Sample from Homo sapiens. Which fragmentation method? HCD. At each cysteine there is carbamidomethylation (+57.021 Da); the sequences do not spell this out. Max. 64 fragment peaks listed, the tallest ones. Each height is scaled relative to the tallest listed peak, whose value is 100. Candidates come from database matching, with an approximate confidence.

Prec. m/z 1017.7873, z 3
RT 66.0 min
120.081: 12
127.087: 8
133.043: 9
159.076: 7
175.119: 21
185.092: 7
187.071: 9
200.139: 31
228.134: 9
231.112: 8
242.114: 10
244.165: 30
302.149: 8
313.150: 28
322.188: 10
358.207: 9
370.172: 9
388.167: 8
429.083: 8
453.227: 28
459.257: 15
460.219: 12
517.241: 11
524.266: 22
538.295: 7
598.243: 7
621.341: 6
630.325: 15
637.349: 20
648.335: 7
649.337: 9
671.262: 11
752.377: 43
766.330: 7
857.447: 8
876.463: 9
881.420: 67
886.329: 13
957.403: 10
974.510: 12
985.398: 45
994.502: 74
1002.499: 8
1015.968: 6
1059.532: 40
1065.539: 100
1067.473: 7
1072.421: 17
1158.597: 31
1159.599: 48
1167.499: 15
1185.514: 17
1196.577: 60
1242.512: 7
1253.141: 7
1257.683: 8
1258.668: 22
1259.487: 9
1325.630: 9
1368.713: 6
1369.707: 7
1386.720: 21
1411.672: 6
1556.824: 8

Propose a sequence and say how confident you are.
NLCGSHCGVSIGEDGPSQMALEDLAMFR 99%

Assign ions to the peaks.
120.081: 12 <immonium F>
127.087: 8 <unassigned>
133.043: 9 <immonium C(cam)>
159.076: 7 <internal GE-CO>
175.119: 21 <y1>
185.092: 7 <internal PS>
187.071: 9 <internal GE>
200.139: 31 <a2>
228.134: 9 <b2>
231.112: 8 <unassigned>
242.114: 10 <internal GPS>
244.165: 30 <unassigned>
302.149: 8 <unassigned>
313.150: 28 <internal PSQ>
322.188: 10 <y2>
358.207: 9 <unassigned>
370.172: 9 <internal GPSQ>
388.167: 8 <b3>
429.083: 8 <unassigned>
453.227: 28 <y3>
459.257: 15 <unassigned>
460.219: 12 <unassigned>
517.241: 11 <unassigned>
524.266: 22 <y4>
538.295: 7 <unassigned>
598.243: 7 <unassigned>
621.341: 6 <unassigned>
630.325: 15 <unassigned>
637.349: 20 <y5>
648.335: 7 <unassigned>
649.337: 9 <unassigned>
671.262: 11 <unassigned>
752.377: 43 <y6>
766.330: 7 <unassigned>
857.447: 8 <unassigned>
876.463: 9 <unassigned>
881.420: 67 <y7>
886.329: 13 <b8>
957.403: 10 <a9>
974.510: 12 <unassigned>
985.398: 45 <b9>
994.502: 74 <y8>
1002.499: 8 <unassigned>
1015.968: 6 <unassigned>
1059.532: 40 <unassigned>
1065.539: 100 <y9>
1067.473: 7 <unassigned>
1072.421: 17 <b10>
1158.597: 31 <unassigned>
1159.599: 48 <unassigned>
1167.499: 15 <b11-H2O>
1185.514: 17 <b11>
1196.577: 60 <y10>
1242.512: 7 <unassigned>
1253.141: 7 <unassigned>
1257.683: 8 <unassigned>
1258.668: 22 <unassigned>
1259.487: 9 <unassigned>
1325.630: 9 <unassigned>
1368.713: 6 <unassigned>
1369.707: 7 <unassigned>
1386.720: 21 <unassigned>
1411.672: 6 <y12>
1556.824: 8 <unassigned>

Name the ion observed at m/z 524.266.
Peak m/z 524.266 -> y4: the last 4 residues (AMFR), charge 1+.

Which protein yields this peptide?
Transketolase (TKT, P29401), residues 411 to 438.

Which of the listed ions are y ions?
y1, y2, y3, y4, y5, y6, y7, y8, y9, y10 and y12.